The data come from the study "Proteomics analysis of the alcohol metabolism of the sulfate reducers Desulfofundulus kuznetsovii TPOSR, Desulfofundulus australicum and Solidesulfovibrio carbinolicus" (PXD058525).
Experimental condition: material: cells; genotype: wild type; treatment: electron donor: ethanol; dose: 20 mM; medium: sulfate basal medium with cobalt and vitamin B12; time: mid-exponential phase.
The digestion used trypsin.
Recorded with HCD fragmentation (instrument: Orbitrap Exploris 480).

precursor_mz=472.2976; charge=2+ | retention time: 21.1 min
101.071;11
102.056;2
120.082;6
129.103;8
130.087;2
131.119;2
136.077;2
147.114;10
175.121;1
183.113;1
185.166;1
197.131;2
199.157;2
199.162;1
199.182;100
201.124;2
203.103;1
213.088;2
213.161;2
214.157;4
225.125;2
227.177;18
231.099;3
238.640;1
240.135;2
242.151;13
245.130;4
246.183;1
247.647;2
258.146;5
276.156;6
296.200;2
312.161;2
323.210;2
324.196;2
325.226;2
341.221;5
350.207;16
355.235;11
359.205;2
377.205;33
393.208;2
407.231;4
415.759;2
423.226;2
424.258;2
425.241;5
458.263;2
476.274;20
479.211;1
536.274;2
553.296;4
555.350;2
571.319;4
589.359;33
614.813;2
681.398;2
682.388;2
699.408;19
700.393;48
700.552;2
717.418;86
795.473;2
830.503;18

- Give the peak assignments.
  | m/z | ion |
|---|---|
| 199.182 | a2 |
| 717.418 | y6 |
| 700.393 | y6-NH3 |
| 377.205 | y3 |
| 589.359 | y5 |
| 476.274 | y4 |
| 699.408 | y6-H2O |
| 227.177 | b2 |
| 830.503 | y7 |
| 350.207 | y6-H2O²⁺ |
| 242.151 | internal-IQ |
| 101.071 | Imm-Q |
| 355.235 | b3 |
| 147.114 | y1 |
| 129.103 | y1-H2O |
| 276.156 | y2 |
| 258.146 | y2-H2O |
| 341.221 | internal-QLV |
| 214.157 | internal-IQ-CO |
| 231.099 | internal-TE |
| 458.263 | y4-H2O |
| 415.759 | y7²⁺ |
| 213.161 | internal-LV |
| 201.124 | internal-VT |
| 130.087 | y1-NH3 |
| 213.088 | internal-TE-H2O |
| 102.056 | Imm-E |
| 238.640 | y4²⁺ |
| 185.166 | internal-LV-CO |
| 203.103 | internal-TE-CO |
| 183.113 | internal-VT-H2O |

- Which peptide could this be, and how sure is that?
  LIQLVTEK (near certain, 99%)

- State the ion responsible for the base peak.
  It is a2 at m/z 199.182: the first 2 residues (LI), charge 1+, minus CO.